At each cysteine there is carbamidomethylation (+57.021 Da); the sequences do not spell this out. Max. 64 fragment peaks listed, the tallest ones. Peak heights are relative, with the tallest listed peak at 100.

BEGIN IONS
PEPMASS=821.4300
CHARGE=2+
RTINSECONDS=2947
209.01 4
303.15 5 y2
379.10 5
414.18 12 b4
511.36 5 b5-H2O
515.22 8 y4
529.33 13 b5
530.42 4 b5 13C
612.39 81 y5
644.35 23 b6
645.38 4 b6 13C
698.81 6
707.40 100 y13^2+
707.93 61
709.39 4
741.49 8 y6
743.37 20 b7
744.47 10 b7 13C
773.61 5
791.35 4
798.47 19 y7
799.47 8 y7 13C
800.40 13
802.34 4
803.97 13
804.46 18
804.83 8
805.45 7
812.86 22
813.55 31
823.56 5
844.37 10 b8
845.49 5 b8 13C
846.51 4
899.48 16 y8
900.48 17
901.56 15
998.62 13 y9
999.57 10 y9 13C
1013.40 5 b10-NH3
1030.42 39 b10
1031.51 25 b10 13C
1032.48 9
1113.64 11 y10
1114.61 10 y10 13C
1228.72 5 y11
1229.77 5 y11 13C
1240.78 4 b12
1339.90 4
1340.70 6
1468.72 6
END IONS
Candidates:
#1 VEGKDDVTGEPLVQR: very high, 99%
Modifications: none
Calculated mass: 1640.8370 Da
Precursor error: +5.2 ppm
Share of listed intensity explained: 64%
Backbone bonds with an ion: 11 of 14
Organism: Desulfococcus multivorans
Neutral mass: 1640.845 Da

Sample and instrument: The sample is from Desulfococcus multivorans DSM 2059. Proteogenomic study of how Desulfobacteraceae sulfate-reducing bacteria achieve nutritional versatility. Desulfococcus multivorans 1be1 was grown on many single substrates (17 conditions), and whole-cell soluble proteomes from three biological replicates per substrate were profiled by shotgun LC-MS/MS to find substrate-specific and constitutive proteins. The sample: strain: 1be1 (DSM 2059); material: cells; extract: whole-cell lysate, tryptic digest (soluble proteins, shotgun). Cleavage enzyme: trypsin. Spectra were acquired on Bruker Daltonics amaZon series. Fragments were measured at unit resolution, so match them within 0.5 m/z.